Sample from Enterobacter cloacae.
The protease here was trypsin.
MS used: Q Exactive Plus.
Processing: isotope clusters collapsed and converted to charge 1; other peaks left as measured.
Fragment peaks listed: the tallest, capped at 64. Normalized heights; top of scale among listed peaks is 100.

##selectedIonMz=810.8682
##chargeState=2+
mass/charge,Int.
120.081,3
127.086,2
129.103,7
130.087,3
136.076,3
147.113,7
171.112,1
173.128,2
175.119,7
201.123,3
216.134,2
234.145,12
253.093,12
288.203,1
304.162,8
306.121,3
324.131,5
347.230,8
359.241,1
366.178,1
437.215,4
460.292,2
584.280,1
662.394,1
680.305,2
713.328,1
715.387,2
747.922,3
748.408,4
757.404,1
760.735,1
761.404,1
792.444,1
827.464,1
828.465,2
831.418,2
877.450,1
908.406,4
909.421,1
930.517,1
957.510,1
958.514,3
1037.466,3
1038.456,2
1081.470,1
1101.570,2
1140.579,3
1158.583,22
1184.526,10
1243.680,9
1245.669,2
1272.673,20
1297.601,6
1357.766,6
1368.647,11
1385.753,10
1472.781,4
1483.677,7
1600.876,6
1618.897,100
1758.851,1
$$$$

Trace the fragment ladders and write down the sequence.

The precursor m/z of 810.8682 at charge 2+ translates to a neutral mass of 1619.722 Da.

Here is the y series, read from the C-terminus and starting from water plus a proton (19.018):
y1 175.119: +156.101 = R
y2 304.162: +129.043 = E
y ion 680.305: +376.143 = a stretch that the mass alone does not identify
y ion 908.406: +228.101 = possibly D + L/I, or E + V, or M + P, or N + N
y ion 1037.466: +129.060 = E
y ion 1184.526: +147.060 = F
y ion 1297.601: +113.075 = L/I
y ion 1368.647: +71.046 = A
y ion 1483.677: +115.030 = D
From the final y ion to the whole peptide (MH+): 137.05 = H

Reading from the N-terminal end, the b series starts at a proton (1.007):
b2 253.093: +252.086 = possibly D + H
b3 324.131: +71.038 = A
b4 437.215: +113.084 = L/I
b5 584.280: +147.065 = F
b6 713.328: +129.048 = E

What the steps support is HDALFE[228.101][376.143]ER; they leave the rest open. Read L as L or I.

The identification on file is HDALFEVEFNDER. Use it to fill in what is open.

228.101 Da is VE, whose residues add up to 228.111.
376.143 Da is FND, whose residues add up to 376.138.
Peptide mass: 1619.722 Da (calculated).

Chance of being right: 99%
Marked peaks: 253.093: b2 | 1368.647: y11 | 1184.526: y9 | 304.162: y2 | 1483.677: y12 | 175.119: y1 | 1297.601: y10 | 324.131: b3 | 437.215: b4 | 908.406: y7 | 120.081: immonium F | 1037.466: y8 | 306.121: b3-H2O | 680.305: y5 | 584.280: b5 | 713.328: b6